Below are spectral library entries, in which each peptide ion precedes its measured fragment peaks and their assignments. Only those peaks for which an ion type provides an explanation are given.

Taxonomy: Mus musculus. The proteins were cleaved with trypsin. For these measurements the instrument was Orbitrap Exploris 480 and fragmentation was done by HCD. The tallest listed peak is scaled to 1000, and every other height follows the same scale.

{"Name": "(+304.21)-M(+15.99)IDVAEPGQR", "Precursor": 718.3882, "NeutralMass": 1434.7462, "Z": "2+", "moz": [157.110, 158.094, 175.120, 283.143, 305.217, 440.229, 457.256, 616.368, 657.337, 686.388, 756.405, 786.477, 871.435, 915.516, 984.520], "RelativeIntensity": [68, 97, 465, 83, 151, 255, 940, 237, 76, 1000, 538, 72, 78, 203, 94], "label": ["y(1)-H2O", "y(1)-NH3", "y(1)", "internal PGQ", "cleaved tag", "y(4)-NH3", "y(4)", "b(3)-CH4SO", "y(6)", "p-CH4SO++", "y(7)", "b(5)-CH4SO", "y(8)", "b(6)-CH4SO", "y(9)"]}
Confidence: 99%

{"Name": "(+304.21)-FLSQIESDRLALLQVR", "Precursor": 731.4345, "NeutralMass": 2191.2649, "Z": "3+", "moz": [120.082, 158.094, 175.120, 257.163, 274.189, 402.249, 452.286, 484.826, 515.335, 565.371, 585.856, 628.418, 652.404, 699.456, 780.463, 782.943, 783.444, 812.541, 814.466, 839.485, 871.010, 951.616, 960.058, 968.645, 1153.677, 1282.721, 1395.809, 1396.809, 1610.900, 1723.985], "RelativeIntensity": [175, 323, 1000, 167, 142, 127, 311, 546, 155, 298, 327, 212, 194, 423, 306, 126, 191, 513, 127, 191, 125, 204, 143, 217, 290, 361, 136, 218, 249, 145], "label": ["imm(F)", "y(1)-NH3", "y(1)", "y(2)-NH3", "y(2)", "y(3)", "b(1)", "y(8)++", "y(4)", "b(2)", "y(10)++", "y(5)", "b(3)", "y(6)", "b(4)", "b(11)++", "b(11)++ isotope", "y(7)", "y(14)++", "b(12)++", "y(15)++", "y(8)-NH3", "b(14)++", "y(8)", "y(10)-NH3", "y(11)-NH3", "y(12)-NH3", "y(12)-NH3 isotope", "y(14)-NH3", "y(15)-NH3"]}
Confidence: 99%